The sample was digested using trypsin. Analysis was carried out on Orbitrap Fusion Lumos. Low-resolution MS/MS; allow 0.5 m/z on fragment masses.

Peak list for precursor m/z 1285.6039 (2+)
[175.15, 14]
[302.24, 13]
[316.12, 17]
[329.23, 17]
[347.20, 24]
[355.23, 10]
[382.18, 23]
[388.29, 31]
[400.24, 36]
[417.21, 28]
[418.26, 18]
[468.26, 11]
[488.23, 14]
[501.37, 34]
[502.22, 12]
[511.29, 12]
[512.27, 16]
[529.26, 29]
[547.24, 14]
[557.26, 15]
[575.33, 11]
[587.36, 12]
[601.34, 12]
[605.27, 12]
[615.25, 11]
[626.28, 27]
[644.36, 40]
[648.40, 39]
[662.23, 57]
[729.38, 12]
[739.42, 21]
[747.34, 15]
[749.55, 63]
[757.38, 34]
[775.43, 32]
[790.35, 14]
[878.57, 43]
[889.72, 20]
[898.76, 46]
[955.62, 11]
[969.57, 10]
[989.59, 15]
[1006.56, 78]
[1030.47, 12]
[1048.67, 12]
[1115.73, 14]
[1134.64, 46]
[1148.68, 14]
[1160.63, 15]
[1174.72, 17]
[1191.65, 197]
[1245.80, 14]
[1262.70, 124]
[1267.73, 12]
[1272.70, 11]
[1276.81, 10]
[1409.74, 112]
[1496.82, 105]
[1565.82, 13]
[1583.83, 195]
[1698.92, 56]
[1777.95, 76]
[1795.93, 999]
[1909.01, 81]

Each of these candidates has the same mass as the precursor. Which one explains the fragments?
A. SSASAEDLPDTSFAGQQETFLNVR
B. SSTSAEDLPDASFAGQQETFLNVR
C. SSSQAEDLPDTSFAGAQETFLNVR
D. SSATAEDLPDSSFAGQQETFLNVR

Option D. Matched b and y ions by option: 12 for A, 12 for B, 9 for C and 22 for D.

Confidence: 0.99
Matched peaks: 388.29 = y3 +NVR; 501.37 = y4 +L; 648.40 = y5 +F; 749.55 = y6 +T; 878.57 = y7 +E; 1006.56 = y8 +Q; 1134.64 = y9 +Q; 1191.65 = y10 +G; 1262.70 = y11 +A; 1409.74 = y12 +F; 1496.82 = y13 +S; 1583.83 = y14 +S; 1698.92 = y15 +D; 1795.93 = y16 +P; 898.76 = y16(2+); 1909.01 = y17 +L; 347.20 = b4; 547.24 = b6 +AE; 662.23 = b7 +D; 775.43 = b8 +L; 1777.95 = y16-H2O; 889.72 = y16-H2O(2+); 329.23 = b4-H2O; 400.24 = b5-H2O; 529.26 = b6-H2O; 644.36 = b7-H2O; 757.38 = b8-H2O; 502.22 = y4 isotope